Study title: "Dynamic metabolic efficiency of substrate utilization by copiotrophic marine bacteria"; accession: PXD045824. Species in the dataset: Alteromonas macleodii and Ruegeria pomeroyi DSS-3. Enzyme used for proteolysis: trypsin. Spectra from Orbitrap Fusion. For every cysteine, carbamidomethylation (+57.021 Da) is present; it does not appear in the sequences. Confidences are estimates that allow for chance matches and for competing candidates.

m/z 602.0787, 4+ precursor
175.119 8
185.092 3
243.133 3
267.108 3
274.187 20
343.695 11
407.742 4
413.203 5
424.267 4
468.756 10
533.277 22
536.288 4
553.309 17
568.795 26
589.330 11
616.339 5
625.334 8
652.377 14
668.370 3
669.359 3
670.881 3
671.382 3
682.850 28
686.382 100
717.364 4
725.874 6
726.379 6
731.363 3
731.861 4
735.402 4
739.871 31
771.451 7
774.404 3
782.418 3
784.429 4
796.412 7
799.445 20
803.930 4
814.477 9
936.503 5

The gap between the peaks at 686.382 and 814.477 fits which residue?
The spacing comes out at 128.095. That corresponds to lysine (K), residue mass 128.095.

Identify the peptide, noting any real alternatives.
{"RAPVEVFHEALDNIKPSVEVR": "99%"}

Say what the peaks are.
y(6) 686.382, b(13)++ 739.871, b(12)++ 682.850, b(10)++ 568.795, b(9)++ 533.277, y(2) 274.187, b(7) 799.445, b(5) 553.309, b(6) 652.377, y(6)++ 343.695, y(5) 589.330, b(8)++ 468.756, y(7) 814.477, y(1) 175.119, b(11)++ 625.334, b(14)++ 796.412, a(7) 771.451, PSVE internal 413.203, b(8) 936.503, y(13)++ 735.402, y(7)++ 407.742, y(14)++ 803.930, b(13)-NH3++ isotope 731.861, b(4) 424.267, y(14)+++ 536.288, b(7)-NH3 782.418, b(13)-NH3++ 731.363, HE internal 267.108, y(6)-NH3 669.359, y(12)++ isotope 671.382, PS internal 185.092, y(12)++ 670.881

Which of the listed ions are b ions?
b4, b5, b6, b7, b8, b9, b10, b11, b12, b13 and b14.